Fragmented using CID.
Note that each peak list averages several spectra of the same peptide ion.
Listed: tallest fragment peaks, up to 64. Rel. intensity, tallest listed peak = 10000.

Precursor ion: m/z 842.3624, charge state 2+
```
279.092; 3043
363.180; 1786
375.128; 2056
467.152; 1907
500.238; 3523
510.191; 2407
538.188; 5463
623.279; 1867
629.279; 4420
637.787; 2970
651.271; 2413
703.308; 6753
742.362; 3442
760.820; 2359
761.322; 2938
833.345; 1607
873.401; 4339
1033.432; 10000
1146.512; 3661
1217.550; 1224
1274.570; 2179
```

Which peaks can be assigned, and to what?
* 279.092 = b2
* 363.180 = y3
* 375.128 = int(DMGA)
* 467.152 = b4
* 500.238 = y4
* 510.191 = a5
* 538.188 = b5
* 623.279 = a6
* 629.279 = y5
* 637.787 = y11^2+
* 651.271 = b6
* 703.308 = y12^2+
* 742.362 = y6
* 760.820 = y13^2+
* 761.322 = y13^2+ iso1
* 833.345 = p-18^2+
* 873.401 = y7
* 1033.432 = y8
* 1146.512 = y9
* 1217.550 = y10
* 1274.570 = y11

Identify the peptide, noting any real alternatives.
YDMGAIC(cam)MIEHSEK (firm, 99%)